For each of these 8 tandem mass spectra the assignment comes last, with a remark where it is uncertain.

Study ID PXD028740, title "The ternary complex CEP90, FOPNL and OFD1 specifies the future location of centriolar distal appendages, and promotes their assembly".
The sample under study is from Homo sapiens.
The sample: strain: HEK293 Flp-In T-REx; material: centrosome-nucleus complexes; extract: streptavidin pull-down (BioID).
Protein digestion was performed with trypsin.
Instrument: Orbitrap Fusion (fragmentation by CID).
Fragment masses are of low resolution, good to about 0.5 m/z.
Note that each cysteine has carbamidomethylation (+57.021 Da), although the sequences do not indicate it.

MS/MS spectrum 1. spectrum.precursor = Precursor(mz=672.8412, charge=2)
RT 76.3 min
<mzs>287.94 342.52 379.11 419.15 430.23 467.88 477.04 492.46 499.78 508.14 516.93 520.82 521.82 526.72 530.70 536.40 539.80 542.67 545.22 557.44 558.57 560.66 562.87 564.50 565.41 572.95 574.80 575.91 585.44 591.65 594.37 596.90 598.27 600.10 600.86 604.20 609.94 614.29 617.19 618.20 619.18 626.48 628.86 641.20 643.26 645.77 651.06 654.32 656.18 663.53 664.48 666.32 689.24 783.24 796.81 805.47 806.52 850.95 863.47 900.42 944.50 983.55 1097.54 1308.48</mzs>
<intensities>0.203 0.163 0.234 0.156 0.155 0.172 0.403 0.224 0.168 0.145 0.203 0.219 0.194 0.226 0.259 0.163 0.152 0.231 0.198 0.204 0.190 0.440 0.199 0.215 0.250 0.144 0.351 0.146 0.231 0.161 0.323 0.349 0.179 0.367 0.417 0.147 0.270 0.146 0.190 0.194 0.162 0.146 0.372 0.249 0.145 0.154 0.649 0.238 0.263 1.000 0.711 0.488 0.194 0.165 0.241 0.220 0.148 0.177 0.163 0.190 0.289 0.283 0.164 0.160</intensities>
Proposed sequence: TDALGGAQGPSKDK [moderate, 65%]; else anything else [very low, 35%]
Explained peaks: prec-H2O++ at 663.53; y4+ at 477.04; b13++ at 600.10; y10+ at 944.50; b3+ at 287.94; a5+ at 430.23; y6-NH3+ at 614.29

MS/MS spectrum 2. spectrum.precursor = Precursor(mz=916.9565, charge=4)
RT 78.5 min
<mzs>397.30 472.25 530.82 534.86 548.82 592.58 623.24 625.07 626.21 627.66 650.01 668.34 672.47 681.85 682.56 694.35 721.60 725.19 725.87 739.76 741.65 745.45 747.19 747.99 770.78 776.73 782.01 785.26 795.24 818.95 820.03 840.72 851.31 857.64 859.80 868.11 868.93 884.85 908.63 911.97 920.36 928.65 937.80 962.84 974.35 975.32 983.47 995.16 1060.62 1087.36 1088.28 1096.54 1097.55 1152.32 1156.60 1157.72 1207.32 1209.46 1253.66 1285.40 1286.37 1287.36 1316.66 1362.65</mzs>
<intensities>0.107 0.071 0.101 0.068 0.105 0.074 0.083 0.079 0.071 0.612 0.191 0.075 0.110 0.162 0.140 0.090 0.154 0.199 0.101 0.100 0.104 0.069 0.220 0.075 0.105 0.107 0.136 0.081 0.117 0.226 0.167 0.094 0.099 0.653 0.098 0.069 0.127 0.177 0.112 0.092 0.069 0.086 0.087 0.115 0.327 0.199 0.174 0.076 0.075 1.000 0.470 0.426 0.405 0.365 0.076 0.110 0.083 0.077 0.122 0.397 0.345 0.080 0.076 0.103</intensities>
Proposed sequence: SPSHSGEPFGLPGLEPEPGGPQAGEPPPPLAGDKPHK [high, 90%]
Modifications: none
Precursor mass error: +0.3 ppm
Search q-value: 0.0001
Order not shown by the fragments: S1-G10, P12-E15, P16-E17, G19-E25, P27-K37
Explained peaks: y22++ at 1087.36; y12++ at 627.66; b11+ at 1096.54; y26++ at 1285.40; y20++ at 974.35; b15++ at 747.19; y22+++ at 725.19; y20+++ at 650.01; b10+ at 983.47; b14++ or b7+ at 682.56; y12+ at 1253.66; b18++ at 908.63; b11++ at 548.82; y11+ at 1156.60

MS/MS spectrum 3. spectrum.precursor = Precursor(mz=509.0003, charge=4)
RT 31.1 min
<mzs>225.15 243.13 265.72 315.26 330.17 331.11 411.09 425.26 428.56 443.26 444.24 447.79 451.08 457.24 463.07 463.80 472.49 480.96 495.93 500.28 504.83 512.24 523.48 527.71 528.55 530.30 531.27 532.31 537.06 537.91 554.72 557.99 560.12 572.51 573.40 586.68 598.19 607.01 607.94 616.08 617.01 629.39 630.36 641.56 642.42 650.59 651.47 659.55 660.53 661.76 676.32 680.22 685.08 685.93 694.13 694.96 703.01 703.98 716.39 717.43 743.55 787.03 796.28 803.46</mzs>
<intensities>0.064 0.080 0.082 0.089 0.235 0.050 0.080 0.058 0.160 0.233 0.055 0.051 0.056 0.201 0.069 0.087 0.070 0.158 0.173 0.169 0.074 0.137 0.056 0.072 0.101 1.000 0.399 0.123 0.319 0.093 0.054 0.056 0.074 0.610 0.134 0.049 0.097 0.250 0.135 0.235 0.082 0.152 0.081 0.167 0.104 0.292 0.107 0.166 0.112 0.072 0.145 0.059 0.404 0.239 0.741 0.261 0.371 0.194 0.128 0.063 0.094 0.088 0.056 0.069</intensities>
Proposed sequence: RKNAIASDSEADSDTEVPK [high, 90%]
Modifications: none
Precursor mass error: +0.6 ppm
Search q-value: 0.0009
Order not shown by the fragments: R1-E10, D12-K19
Explained peaks: b11++ at 572.51; b10++ at 537.06

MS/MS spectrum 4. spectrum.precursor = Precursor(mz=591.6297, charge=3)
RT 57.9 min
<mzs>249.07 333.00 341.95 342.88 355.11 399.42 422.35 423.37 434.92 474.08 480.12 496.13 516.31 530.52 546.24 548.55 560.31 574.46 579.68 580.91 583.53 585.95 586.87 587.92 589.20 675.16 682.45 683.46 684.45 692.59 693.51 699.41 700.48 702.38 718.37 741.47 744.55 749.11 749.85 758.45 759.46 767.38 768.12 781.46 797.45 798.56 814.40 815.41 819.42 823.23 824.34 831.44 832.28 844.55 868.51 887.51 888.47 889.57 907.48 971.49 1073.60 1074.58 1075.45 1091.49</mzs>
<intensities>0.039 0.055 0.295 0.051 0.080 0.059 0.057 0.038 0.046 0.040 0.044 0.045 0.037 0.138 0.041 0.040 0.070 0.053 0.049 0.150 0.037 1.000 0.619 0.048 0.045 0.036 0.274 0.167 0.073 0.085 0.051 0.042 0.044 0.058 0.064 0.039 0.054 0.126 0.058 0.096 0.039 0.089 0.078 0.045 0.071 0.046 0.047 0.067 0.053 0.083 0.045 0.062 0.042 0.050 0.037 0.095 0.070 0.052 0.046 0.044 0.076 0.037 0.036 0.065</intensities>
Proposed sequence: EFLKEEEADPYKFK [high, 90%]
Modifications: none
Precursor mass error: +0.2 ppm
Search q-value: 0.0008
Order not shown by the fragments: E1-F2, K4-E7, P10-Y11, K12-K14
Explained peaks: y5++ at 341.95; y5+ at 682.45; y12++ at 749.11; b6-H2O+ at 758.45; b7-H2O+ at 887.51; y11++ at 692.59; y6+ at 797.45; b9+ at 1091.49; y3+ at 422.35; y7++ at 434.92; y6+ isotope at 798.56; b9++ at 546.24; a2+ at 249.07; y7+ at 868.51

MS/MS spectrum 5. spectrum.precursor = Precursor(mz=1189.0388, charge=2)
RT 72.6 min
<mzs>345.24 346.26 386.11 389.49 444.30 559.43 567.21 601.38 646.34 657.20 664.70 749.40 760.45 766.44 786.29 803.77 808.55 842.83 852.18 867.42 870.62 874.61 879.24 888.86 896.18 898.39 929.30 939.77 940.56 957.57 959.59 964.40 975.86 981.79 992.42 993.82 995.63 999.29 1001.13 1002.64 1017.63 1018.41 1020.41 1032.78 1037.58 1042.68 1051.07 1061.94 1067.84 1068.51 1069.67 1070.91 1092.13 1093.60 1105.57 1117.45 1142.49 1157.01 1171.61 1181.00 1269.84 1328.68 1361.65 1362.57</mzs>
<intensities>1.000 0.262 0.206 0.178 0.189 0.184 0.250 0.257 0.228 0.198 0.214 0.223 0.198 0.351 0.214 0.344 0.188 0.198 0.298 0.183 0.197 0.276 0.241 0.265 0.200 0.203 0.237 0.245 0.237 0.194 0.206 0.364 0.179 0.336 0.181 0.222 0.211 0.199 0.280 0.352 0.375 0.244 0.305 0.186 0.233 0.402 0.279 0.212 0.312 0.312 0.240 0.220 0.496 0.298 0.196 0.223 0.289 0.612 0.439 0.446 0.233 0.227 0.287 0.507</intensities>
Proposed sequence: LESGLTNGDEPM[Oxidation]DQDLSDVPTK [very high, 99%]
Modifications: oxidation on M12
Precursor mass error: -0.3 ppm
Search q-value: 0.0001
Order not shown by the fragments: L1-E2, S3-L5, N7-G8, D9-E10, P11-M12, D15-L16, P20-K22
Explained peaks: y3+ at 345.24; prec-NH3++ at 1181.00; y9+ at 1002.64; y14++ at 803.77; y20++ at 1067.84; y12+ at 1361.65; y8+ at 874.61; b6+ at 601.38; y17++ at 939.77; y6+ at 646.34; y10+ at 1117.45; b9-NH3+ at 870.62; y4+ at 444.30; y5+ at 559.43

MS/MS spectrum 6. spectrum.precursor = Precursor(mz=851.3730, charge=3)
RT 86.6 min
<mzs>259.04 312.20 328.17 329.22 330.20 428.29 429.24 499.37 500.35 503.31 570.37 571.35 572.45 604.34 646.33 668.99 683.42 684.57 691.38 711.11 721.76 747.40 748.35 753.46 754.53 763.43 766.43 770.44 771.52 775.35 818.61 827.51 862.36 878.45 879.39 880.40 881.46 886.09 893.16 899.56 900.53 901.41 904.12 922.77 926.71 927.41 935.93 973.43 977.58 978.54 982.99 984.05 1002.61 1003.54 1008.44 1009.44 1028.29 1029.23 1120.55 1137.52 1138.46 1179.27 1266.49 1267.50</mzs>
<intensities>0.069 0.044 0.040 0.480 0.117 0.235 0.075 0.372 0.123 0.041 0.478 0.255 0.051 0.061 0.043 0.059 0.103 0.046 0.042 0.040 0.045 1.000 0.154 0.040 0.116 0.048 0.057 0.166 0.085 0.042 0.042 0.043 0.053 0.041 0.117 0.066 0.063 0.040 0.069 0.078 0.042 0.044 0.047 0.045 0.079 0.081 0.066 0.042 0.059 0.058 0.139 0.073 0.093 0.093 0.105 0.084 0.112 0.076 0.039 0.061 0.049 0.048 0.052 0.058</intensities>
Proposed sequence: IMEETSGMEEEEEEESIAAVPGR [very high, 99%]
Modifications: none
Precursor mass error: +1.2 ppm
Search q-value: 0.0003
Order not shown by the fragments: I1-E4, G7-M8, P21-R23
Explained peaks: y3+ at 329.22; y6+ at 570.37; y5+ at 499.37; y4+ at 428.29; y8+ at 770.44; b17-H2O++ at 982.99; y5+ isotope at 500.35; b8+ at 879.39; b9+ at 1008.44; y7+ at 683.42; y8+ isotope at 771.52; b9+ isotope at 1009.44; y9+ at 899.56; y4+ isotope at 429.24; b8+ isotope at 880.40; b10+ at 1137.52; b5+ at 604.34; b11+ at 1266.49; b10+ isotope at 1138.46; y7+ isotope at 684.57; y3-NH3+ at 312.20; b14++ at 827.51; y9+ isotope at 900.53; b6+ at 691.38; b4+ at 503.31; y8-NH3+ at 753.46

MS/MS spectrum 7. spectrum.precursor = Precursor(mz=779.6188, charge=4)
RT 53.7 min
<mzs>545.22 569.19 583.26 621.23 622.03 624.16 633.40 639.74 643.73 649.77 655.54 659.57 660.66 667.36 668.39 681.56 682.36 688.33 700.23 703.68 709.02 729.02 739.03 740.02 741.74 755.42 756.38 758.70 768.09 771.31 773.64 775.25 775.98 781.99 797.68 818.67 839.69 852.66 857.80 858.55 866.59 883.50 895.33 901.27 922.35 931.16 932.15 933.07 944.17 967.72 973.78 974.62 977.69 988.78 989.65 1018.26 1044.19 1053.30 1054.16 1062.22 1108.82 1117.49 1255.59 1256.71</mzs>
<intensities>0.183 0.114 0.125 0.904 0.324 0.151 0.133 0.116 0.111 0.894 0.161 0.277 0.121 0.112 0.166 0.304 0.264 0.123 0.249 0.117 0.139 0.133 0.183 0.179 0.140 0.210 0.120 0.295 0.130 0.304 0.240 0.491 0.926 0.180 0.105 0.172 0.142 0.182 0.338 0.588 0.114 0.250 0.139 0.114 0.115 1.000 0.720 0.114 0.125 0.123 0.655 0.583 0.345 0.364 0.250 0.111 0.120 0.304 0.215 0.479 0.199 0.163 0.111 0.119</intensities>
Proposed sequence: DATKEPLQQEDPQEESHLTGAVEHEAAR [high, 90%]
Modifications: none
Precursor mass error: -0.9 ppm
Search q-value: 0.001
Order not shown by the fragments: D1-E5, P6-L7, P12-Q13, E14-E23, H24-R28
Explained peaks: y17++ at 931.16; y17+++ at 621.23; prec-H2O++++ at 775.25; y18++ at 988.78; y23+++ at 857.80; y19++ at 1053.30; b8+ at 883.50; b7+ at 755.42; b5+ at 545.22; y15++ at 818.67; b20++ or y20++ at 1117.49; y5+ at 583.26; b7+ isotope at 756.38; b11+ at 1255.59

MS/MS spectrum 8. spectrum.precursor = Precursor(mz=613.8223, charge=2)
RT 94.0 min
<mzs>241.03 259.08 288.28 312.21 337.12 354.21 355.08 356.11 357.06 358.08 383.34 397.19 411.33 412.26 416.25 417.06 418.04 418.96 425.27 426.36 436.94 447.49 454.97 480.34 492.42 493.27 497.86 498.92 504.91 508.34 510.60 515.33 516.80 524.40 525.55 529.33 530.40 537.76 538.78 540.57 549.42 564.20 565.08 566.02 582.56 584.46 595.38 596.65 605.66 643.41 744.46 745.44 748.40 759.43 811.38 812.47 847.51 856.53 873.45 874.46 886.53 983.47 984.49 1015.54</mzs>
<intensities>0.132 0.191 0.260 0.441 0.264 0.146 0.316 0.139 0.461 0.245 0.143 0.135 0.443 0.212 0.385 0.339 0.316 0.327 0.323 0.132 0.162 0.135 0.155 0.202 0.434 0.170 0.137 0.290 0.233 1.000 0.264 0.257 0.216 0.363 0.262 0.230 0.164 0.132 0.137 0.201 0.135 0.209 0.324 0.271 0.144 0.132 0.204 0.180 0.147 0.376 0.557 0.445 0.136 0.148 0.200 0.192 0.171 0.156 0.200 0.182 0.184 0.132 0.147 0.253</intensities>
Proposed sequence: [Gln->pyro-Glu]-QLEETNLQLR [very high, 99%]
Modifications: cyclisation to pyroglutamate on the N-terminus
Precursor mass error: -0.2 ppm
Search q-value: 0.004
Order not shown by the fragments: Q1-E3, L9-R10
Explained peaks: y6+ at 744.46; y3+ at 416.25; y5+ at 643.41; b3-NH3+ at 337.12; y2+ at 288.28; y4+ at 529.33; y7+ at 873.45; b7+ at 811.38; y8-H2O+ at 984.49; b3+ at 354.21; b5+ at 584.46